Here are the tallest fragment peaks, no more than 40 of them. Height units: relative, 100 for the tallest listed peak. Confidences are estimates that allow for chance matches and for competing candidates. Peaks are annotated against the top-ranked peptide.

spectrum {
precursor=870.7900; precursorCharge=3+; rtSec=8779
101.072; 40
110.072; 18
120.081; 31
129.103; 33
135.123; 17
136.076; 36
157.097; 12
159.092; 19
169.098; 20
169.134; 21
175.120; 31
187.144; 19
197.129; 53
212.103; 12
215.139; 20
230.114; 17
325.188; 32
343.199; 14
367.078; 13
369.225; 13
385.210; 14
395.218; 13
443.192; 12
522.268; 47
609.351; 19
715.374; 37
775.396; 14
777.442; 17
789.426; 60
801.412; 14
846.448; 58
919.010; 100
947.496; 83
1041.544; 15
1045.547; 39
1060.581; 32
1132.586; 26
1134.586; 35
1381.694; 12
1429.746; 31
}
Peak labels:
mz,ion
175.12,y1 +R
522.27,y4 +PYS
789.43,y7 +PAV
395.22,y7++
846.45,y8 +G
947.50,y9 +T
1060.58,y10 +I
919.01,y17++
215.14,b2 +IT
343.20,b3 +Q
1381.69,b11
775.40,b13++ +PA
197.13,b2-H2O
325.19,b3-H2O
187.14,a2
169.10,int PA
212.10,int NP
230.11,int TQ
609.35,int PRLQN
101.07,immonium Q
136.08,immonium Y
159.09,immonium W
Candidates: {"ITQWEDPRLQNPAITGPAVPYSR via the M+1 peak": "90%"}
Modifications: none
Matched intensity: 65%
Bonds covered: 10 of 22
Protein match: E3 ubiquitin-protein ligase NEDD4-like (NEDD4L, Q96PU5)
Residues: 573-595
Taxon: Homo sapiens
Residues the ladder does not order: I1-T2, W4-D6, P7-N11, P12-A13, P17-V19, P20-S22

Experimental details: Taxonomy: Homo sapiens. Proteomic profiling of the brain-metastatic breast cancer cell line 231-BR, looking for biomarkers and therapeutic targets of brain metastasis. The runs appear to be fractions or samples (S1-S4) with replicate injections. The proteins underwent trypsin digestion. Fragmentation type: HCD.